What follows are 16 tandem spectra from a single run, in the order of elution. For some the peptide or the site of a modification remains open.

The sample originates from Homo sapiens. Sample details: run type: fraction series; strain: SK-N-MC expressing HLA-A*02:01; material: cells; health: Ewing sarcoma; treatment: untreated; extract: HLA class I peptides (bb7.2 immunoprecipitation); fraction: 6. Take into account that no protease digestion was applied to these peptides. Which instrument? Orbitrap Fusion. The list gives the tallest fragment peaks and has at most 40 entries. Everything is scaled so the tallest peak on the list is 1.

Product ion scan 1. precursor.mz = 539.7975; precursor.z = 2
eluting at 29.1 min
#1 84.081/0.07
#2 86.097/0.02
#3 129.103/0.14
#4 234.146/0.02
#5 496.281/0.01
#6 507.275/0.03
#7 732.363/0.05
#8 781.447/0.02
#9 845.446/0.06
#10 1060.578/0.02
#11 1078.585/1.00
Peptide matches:
- KLM[Oxidation]DEVIKS (prob. 0.90)
Explained peaks: y2+ 234.15 | b6+ 732.36 | b7+ 845.45 | b7-CH4SO+ 781.45 | p+ 1078.59 | imm. K-NH3 84.08 | imm. L/I 86.10

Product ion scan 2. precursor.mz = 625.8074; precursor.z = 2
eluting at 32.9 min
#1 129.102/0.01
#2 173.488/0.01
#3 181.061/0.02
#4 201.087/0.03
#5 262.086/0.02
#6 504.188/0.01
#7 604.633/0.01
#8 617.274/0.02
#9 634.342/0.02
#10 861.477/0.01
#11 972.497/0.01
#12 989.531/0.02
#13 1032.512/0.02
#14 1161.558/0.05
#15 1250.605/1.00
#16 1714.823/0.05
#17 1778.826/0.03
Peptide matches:
- NM[Oxidation]QNIKSSLEA (prob. 0.99)
Explained peaks: y6+ 634.34 | y8+ 861.48 | y9+ 989.53 | b2+ 262.09 | b4+ 504.19 | b5+ 617.27 | b9+ 1032.51 | b10+ 1161.56 | y2-H2O+ 201.09 | y9-NH3+ 972.50 | p+ 1250.61

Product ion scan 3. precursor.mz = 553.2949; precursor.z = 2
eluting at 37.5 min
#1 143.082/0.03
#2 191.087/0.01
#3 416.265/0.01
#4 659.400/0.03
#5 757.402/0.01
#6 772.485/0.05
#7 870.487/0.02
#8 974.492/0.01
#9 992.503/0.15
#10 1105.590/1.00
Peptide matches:
- SMDSRLQRI (prob. 0.90)
Explained peaks: y3+ 416.27 | y6+ 772.49 | b8+ 974.49 | y7-NH3+ 870.49 | a2+ 191.09

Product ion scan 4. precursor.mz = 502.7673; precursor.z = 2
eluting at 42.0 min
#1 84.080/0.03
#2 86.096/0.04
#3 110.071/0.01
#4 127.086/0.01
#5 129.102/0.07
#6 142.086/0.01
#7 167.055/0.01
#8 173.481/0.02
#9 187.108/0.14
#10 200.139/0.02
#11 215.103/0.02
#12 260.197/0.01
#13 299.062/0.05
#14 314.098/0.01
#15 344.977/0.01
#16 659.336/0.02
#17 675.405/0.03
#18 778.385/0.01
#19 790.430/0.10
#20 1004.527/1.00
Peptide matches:
- DVDSEAKKL (prob. 0.90)
Explained peaks: y2+ 260.20 | y6+ 675.41 | y7+ 790.43 | b2+ 215.10 | a2+ 187.11 | p+ 1004.53 | imm. K-NH3 84.08 | imm. L/I 86.10

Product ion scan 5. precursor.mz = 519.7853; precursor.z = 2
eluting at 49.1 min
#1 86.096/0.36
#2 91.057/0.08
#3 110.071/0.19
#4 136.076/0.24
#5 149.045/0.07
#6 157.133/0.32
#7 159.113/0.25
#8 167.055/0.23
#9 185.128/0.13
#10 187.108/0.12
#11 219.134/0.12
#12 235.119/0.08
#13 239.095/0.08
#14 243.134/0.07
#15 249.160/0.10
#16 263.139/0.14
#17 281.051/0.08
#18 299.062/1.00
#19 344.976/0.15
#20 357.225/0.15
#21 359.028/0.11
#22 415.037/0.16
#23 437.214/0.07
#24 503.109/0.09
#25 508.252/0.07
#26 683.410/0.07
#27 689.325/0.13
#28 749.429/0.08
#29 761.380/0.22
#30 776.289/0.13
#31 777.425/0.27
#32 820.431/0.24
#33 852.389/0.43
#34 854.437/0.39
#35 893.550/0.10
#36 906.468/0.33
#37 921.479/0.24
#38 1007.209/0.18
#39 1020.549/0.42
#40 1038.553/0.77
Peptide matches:
- ALDALHAQTV (prob. 0.90)
Explained peaks: y2+ 219.13 | y8+ 854.44 | b2+ 185.13 | b8+ 820.43 | b9+ 921.48 | a2+ 157.13 | p+ 1038.55 | DALH internal 437.21 | imm. L/I 86.10 | imm. H 110.07

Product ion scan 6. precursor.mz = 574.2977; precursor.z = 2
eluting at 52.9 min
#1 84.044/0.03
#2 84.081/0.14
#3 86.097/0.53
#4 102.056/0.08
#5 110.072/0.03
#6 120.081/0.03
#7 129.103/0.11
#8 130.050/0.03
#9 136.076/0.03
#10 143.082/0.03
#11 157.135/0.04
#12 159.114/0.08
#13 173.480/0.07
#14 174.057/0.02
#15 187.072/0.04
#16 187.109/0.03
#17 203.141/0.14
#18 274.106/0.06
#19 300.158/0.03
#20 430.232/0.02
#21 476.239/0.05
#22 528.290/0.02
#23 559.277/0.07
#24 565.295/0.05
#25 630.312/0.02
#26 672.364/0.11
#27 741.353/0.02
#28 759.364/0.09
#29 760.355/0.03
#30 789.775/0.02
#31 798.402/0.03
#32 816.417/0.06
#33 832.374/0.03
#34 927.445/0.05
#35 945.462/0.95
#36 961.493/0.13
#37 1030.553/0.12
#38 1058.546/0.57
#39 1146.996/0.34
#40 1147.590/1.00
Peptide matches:
- SVKDEISGELA (prob. 0.99)
Explained peaks: y2+ 203.14 | y5+ 476.24 | y9+ 961.49 | b2+ 187.11 | b4+ 430.23 | b5+ 559.28 | b6+ 672.36 | b8+ 816.42 | b9+ 945.46 | b10+ 1058.55 | b8-H2O+ 798.40 | b9-H2O+ 927.45 | a2+ 159.11 | a10+ 1030.55 | p-H2O++ 565.30 | p+ 1147.59 | GE internal 187.07 | SGE internal 274.11 | GEL internal 300.16 | imm. E-H2O 84.04 | imm. K-NH3 84.08 | imm. L/I 86.10 | imm. E 102.06

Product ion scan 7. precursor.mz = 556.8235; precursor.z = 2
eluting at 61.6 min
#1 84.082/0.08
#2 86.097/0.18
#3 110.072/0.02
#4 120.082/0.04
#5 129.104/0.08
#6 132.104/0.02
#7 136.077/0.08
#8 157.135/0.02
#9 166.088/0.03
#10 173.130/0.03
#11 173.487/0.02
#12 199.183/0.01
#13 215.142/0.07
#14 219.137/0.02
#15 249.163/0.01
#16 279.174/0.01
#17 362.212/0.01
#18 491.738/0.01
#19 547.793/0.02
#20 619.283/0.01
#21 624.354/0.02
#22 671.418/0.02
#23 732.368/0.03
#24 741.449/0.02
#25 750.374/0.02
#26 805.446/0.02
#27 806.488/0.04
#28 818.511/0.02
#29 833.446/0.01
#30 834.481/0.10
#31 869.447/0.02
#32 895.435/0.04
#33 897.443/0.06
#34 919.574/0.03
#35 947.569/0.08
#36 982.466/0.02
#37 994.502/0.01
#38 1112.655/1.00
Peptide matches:
- KLKDSVYIF (prob. 0.90)
Explained peaks: y1+ 166.09 | y2+ 279.17 | b6+ 671.42 | b7+ 834.48 | b8+ 947.57 | a7+ 806.49 | a8+ 919.57 | p+ 1112.66 | imm. K-NH3 84.08 | imm. L/I 86.10 | imm. F 120.08 | imm. Y 136.08

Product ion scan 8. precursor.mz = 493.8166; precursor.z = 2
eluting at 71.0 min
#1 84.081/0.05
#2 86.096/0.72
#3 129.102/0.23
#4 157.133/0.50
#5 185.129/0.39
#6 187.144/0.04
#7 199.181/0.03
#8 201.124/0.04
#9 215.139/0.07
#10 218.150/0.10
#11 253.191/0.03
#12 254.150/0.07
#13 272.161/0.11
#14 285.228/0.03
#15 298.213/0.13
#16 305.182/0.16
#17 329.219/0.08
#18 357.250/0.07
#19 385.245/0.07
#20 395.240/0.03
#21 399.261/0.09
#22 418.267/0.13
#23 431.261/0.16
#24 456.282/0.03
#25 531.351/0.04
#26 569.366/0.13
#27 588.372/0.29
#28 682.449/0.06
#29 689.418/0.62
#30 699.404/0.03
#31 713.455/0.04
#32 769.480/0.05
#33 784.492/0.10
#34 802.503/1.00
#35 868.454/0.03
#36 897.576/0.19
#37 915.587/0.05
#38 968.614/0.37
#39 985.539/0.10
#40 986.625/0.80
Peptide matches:
- ALLTGIISKA (prob. 0.99)
Explained peaks: y2+ 218.15 | y3+ 305.18 | y4+ 418.27 | y5+ 531.35 | y6+ 588.37 | y7+ 689.42 | y8+ 802.50 | y9+ 915.59 | b2+ 185.13 | b3+ 298.21 | b4+ 399.26 | b5+ 456.28 | b6+ 569.37 | b7+ 682.45 | b8+ 769.48 | b9+ 897.58 | y2-NH3+ 201.12 | y8-H2O+ 784.49 | a2+ 157.13 | p+ 986.63 | LT-CO internal 187.14 | LT internal 215.14 | LTG-H2O internal 254.15 | LTG internal 272.16 | ISK internal 329.22 | LLTG internal 385.25 | imm. K-NH3 84.08 | imm. L/I 86.10

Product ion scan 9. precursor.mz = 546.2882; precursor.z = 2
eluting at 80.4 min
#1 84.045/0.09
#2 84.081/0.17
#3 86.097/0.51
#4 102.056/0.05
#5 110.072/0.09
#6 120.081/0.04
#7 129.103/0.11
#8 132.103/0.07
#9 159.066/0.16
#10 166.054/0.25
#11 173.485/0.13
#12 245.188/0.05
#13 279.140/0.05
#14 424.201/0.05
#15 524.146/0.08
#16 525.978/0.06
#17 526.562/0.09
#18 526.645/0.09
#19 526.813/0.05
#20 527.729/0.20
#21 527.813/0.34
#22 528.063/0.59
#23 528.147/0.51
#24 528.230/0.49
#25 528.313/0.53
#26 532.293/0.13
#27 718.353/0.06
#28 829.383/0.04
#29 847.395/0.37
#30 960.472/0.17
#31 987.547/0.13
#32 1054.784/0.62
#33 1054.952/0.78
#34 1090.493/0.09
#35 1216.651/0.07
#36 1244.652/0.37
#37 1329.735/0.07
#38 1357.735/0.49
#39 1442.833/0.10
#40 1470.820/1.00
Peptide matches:
- VM[Oxidation]LETQELL (prob. 0.90)
Explained peaks: y1+ 132.10 | y2+ 245.19 | b6+ 718.35 | b7+ 847.40 | b8+ 960.47 | b7-H2O+ 829.38 | imm. E-H2O 84.05 | imm. L/I 86.10 | imm. E 102.06

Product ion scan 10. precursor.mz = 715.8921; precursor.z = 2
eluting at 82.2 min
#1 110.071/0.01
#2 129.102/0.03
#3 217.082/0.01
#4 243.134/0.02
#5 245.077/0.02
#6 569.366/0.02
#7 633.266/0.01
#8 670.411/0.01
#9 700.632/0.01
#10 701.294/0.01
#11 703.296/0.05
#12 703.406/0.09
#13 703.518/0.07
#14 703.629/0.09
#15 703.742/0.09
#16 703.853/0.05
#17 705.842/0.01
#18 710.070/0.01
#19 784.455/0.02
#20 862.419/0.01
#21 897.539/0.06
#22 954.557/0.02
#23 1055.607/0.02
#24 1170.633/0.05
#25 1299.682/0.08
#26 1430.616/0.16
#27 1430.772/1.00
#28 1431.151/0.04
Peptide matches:
- KLLDVTGGLGTDEL (prob. 0.90)
Explained peaks: y9+ 862.42 | b5+ 569.37 | b6+ 670.41 | b8+ 784.46 | b9+ 897.54 | b10+ 954.56 | b11+ 1055.61 | b12+ 1170.63 | b13+ 1299.68 | y2-H2O+ 243.13 | p+ 1430.77

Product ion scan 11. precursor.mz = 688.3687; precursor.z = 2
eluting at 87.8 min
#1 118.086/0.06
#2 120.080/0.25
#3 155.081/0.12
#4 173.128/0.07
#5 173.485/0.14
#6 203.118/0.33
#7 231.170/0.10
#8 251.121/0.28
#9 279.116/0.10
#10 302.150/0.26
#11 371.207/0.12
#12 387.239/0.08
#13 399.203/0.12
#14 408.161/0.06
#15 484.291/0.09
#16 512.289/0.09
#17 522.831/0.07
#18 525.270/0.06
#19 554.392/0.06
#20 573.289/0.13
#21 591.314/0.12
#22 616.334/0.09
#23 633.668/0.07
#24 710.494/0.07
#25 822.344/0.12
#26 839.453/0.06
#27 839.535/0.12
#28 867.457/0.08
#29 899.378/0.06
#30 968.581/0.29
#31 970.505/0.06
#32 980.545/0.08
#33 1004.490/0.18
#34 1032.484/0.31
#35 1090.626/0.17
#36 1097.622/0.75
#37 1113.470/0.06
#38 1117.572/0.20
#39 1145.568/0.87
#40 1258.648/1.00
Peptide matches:
- FMEEERPLLLV (prob. 0.99)
Explained peaks: y1+ 118.09 | y2+ 231.17 | y5+ 554.39 | y6+ 710.49 | y7+ 839.54 | y8+ 968.58 | y9+ 1097.62 | b2+ 279.12 | b3+ 408.16 | b6+ 822.34 | b8+ 1032.48 | b9+ 1145.57 | b9++ 573.29 | b10+ 1258.65 | a2+ 251.12 | a8+ 1004.49 | a9+ 1117.57 | imm. F 120.08

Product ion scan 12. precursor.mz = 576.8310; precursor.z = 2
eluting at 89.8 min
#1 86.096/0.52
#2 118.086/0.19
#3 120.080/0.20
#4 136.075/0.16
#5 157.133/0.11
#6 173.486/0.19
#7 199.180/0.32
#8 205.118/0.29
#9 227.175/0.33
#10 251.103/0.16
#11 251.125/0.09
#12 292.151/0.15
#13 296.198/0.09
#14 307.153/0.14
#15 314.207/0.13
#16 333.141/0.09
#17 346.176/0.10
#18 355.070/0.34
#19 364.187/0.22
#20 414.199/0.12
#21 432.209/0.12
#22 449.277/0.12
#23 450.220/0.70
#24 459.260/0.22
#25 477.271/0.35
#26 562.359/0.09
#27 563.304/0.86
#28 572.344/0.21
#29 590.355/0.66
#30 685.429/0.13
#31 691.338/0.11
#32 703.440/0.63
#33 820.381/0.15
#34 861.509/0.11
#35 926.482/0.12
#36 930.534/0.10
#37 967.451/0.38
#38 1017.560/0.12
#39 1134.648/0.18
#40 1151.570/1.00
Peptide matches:
- ILSYIIGTSSV (prob. 0.99)
Explained peaks: y1+ 118.09 | y2+ 205.12 | y3+ 292.15 | y5+ 450.22 | y6+ 563.30 | y9+ 926.48 | b2+ 227.18 | b3+ 314.21 | b4+ 477.27 | b5+ 590.36 | b6+ 703.44 | b8+ 861.51 | y5-H2O+ 432.21 | b3-H2O+ 296.20 | b4-H2O+ 459.26 | b5-H2O+ 572.34 | b6-H2O+ 685.43 | b9-H2O+ 930.53 | b10-H2O+ 1017.56 | a2+ 199.18 | a4+ 449.28 | a5+ 562.36 | SY internal 251.10 | GTSS internal 333.14 | LSY-H2O internal 346.18 | LSY internal 364.19 | imm. L/I 86.10 | imm. Y 136.08

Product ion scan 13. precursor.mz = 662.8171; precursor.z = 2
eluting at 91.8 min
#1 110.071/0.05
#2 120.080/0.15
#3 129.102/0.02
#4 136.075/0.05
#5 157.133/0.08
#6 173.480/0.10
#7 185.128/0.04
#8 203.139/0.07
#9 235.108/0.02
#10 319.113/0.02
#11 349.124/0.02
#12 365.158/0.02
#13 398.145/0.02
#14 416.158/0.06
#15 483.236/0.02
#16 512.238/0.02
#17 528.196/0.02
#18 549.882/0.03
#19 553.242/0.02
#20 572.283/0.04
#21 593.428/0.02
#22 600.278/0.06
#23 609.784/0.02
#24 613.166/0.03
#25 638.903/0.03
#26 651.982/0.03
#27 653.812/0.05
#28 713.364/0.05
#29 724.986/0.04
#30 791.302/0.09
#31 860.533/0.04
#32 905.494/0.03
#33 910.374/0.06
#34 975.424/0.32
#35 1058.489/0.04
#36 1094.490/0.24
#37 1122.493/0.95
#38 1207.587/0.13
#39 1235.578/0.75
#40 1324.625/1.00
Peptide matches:
- ALYDHLM[Oxidation]DFLA (prob. 0.99)
Explained peaks: y2+ 203.14 | b2+ 185.13 | b5+ 600.28 | b6+ 713.36 | b8+ 975.42 | b9+ 1122.49 | b10+ 1235.58 | b9-CH4SO+ 1058.49 | a2+ 157.13 | a5+ 572.28 | a9+ 1094.49 | a10+ 1207.59 | p-H2O++ 653.81 | p+ 1324.63 | YDH internal 416.16 | imm. H 110.07 | imm. F 120.08 | imm. Y 136.08

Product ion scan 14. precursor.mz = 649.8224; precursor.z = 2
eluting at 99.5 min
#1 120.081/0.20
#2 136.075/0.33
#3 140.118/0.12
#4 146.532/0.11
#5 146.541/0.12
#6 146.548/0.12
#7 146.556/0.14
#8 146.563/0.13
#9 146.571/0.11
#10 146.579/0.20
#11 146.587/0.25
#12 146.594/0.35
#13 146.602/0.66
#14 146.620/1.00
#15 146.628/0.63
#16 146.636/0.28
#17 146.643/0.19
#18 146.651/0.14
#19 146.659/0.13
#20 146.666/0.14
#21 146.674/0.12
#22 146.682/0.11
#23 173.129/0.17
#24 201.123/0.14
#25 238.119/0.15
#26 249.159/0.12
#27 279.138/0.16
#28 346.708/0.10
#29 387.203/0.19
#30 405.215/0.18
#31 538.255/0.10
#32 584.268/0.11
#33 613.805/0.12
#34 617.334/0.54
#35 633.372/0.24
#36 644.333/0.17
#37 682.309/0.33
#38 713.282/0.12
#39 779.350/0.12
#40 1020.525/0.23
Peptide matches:
- YLEEFPIQM[Oxidation]L (prob. 0.90)
Explained peaks: y2+ 279.14 | y5+ 617.33 | b5+ 682.31 | b6+ 779.35 | a2+ 249.16 | imm. F 120.08 | imm. Y 136.08

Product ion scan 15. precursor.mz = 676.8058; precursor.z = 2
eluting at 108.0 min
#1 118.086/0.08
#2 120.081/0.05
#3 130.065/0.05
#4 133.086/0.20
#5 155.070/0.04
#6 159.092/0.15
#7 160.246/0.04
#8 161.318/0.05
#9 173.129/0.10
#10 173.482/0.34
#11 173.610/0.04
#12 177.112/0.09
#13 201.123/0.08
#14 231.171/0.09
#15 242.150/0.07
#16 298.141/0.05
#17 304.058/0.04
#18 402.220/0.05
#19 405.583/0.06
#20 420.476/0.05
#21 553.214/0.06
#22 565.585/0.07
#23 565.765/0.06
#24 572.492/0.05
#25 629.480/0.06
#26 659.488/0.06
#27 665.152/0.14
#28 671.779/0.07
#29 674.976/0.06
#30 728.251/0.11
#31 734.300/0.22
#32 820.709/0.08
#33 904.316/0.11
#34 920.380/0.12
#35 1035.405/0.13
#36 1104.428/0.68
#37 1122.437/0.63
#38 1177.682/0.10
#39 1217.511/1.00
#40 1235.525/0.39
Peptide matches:
- IQDDFDWDSIV (prob. 0.99)
Explained peaks: y1+ 118.09 | y2+ 231.17 | b2+ 242.15 | b6+ 734.30 | b7+ 920.38 | b8+ 1035.41 | b9+ 1122.44 | b10+ 1235.53 | b9-H2O+ 1104.43 | b10-H2O+ 1217.51 | SI-CO internal 173.13 | SI internal 201.12 | imm. F 120.08 | imm. W 159.09

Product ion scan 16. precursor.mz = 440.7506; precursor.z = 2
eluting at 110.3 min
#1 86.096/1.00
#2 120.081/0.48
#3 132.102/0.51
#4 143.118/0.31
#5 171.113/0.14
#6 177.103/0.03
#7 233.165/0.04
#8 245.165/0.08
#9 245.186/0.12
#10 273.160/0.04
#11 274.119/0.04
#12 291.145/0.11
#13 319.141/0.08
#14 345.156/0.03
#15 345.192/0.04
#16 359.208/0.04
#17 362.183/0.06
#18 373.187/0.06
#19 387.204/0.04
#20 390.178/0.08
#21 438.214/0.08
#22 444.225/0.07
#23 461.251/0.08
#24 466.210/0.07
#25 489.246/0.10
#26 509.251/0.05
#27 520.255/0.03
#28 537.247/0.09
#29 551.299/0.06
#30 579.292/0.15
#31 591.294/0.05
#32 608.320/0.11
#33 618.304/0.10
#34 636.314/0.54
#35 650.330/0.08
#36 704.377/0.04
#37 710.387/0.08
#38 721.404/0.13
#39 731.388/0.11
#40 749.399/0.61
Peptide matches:
- AVGGGFFLL (prob. 0.75)
- AVGFNFLL (prob. 0.25)
Different peptides fit this precursor.
Explained peaks (top candidate): y1+ 132.10 | y2+ 245.19 | y7+ 710.39 | b2+ 171.11 | b6+ 489.25 | b7+ 636.31 | b8+ 749.40 | b7-H2O+ 618.30 | b8-H2O+ 731.39 | a2+ 143.12 | a6+ 461.25 | a7+ 608.32 | a8+ 721.40 | GGGF internal 319.14 | imm. L/I 86.10 | imm. F 120.08